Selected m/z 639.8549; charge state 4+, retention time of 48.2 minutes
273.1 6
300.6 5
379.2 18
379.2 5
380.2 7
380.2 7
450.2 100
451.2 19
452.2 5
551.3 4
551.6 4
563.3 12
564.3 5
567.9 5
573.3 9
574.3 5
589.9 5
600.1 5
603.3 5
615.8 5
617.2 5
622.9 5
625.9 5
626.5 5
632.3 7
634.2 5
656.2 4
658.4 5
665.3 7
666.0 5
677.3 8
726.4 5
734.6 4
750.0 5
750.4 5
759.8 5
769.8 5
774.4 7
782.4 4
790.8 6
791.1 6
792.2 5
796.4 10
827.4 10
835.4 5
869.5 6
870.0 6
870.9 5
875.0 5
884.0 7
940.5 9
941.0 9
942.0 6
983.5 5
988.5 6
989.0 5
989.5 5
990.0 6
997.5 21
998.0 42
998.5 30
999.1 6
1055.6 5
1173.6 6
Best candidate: GLFIIDKESVIQHATINNLAFGR, 90%
Theoretical neutral mass: 2555.3860 Da; Error: +1.8 ppm; Intensity explained: 42%; Cleavages seen: 6 of 22; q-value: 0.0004; From protein: thioredoxin-dependent peroxiredoxin (prx2, W8VVL3); Location: 260-282; Precursor neutral mass: 2555.390 Da; Stretches of unproven order: G1-L2, F3-T15, I16-N17, F21-R23
Peak assignments:
273.1 6 [?]
300.6 5 [?]
379.2 18 [y3]
379.2 5 [?]
380.2 7 [?]
380.2 7 [?]
450.2 100 [y4]
451.2 19 [y4 13C]
452.2 5 [?]
551.3 4 [?]
551.6 4 [?]
563.3 12 [y5]
564.3 5 [y5 13C]
567.9 5 [?]
573.3 9 [?]
574.3 5 [?]
589.9 5 [?]
600.1 5 [?]
603.3 5 [?]
615.8 5 [?]
617.2 5 [?]
622.9 5 [?]
625.9 5 [?]
626.5 5 [?]
632.3 7 [?]
634.2 5 [?]
656.2 4 [?]
658.4 5 [?]
665.3 7 [?]
666.0 5 [?]
677.3 8 [y6]
726.4 5 [?]
734.6 4 [?]
750.0 5 [?]
750.4 5 [?]
759.8 5 [?]
769.8 5 [?]
774.4 7 [y7-NH3]
782.4 4 [?]
790.8 6 [?]
791.1 6 [?]
792.2 5 [?]
796.4 10 [y21^3]
827.4 10 [b15^2]
835.4 5 [?]
869.5 6 [?]
870.0 6 [?]
870.9 5 [?]
875.0 5 [?]
884.0 7 [?]
940.5 9 [b17^2 or y17-H2O^2]
941.0 9 [?]
942.0 6 [?]
983.5 5 [?]
988.5 6 [?]
989.0 5 [?]
989.5 5 [?]
990.0 6 [?]
997.5 21 [?]
998.0 42 [b18^2]
998.5 30 [?]
999.1 6 [?]
1055.6 5 [?]
1173.6 6 [?]

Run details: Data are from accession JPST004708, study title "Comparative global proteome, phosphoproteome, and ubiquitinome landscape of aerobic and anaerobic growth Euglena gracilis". This sample is of Euglena gracilis origin. Sample details: strain: NIES-48; material: cells; treatment: aerobic; medium: nitrogen-free modified Cramer-Myers medium pH 3.5; extract: K-epsilon-GG ubiquitin remnant peptide enrichment; method: timsTOF HT, 60 min gradient, DDA. Digestion protease: trypsin. Fragments were measured at unit resolution, so match them within 0.5 m/z.